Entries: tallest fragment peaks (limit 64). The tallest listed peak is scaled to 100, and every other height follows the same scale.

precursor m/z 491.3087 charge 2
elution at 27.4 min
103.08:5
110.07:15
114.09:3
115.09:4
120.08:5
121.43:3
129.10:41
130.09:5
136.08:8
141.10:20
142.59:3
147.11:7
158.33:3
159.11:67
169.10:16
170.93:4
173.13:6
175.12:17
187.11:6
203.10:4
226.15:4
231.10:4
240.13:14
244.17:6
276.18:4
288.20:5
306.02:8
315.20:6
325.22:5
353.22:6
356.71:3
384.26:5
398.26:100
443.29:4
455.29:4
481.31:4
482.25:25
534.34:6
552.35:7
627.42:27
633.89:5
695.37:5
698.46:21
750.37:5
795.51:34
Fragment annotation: {"147.11": "y1", "244.17": "y2", "315.20": "y3", "443.29": "y4", "627.42": "y6", "698.46": "y7", "795.51": "y8", "398.26": "y8++", "187.11": "b2", "129.10": "y1-H2O", "130.09": "y1-NH3", "226.15": "y2-H2O", "169.10": "b2-H2O", "159.11": "a2", "240.13": "int(PAA)", "353.22": "int(PAAL)", "384.26": "int(AALK)", "481.31": "int(PAALK)", "552.35": "int(PAALKA)"}
ID: SVPAALKAPK (0.99)
Matched intensity: 68%; From protein: Fibronectin type-III domain-containing protein 3A (FNDC3A, Q9Y2H6); Organism: Homo sapiens; Measured neutral mass: 980.603 Da

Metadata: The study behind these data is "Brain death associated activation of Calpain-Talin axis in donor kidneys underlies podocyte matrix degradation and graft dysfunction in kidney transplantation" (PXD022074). Material from Homo sapiens was analysed. Recorded for this sample: run type: fraction series; material: kidney cortex biopsy, pooled; fraction: gel slice 06. The peptides come from proteins digested with trypsin. Instrument of acquisition: Q Exactive HF.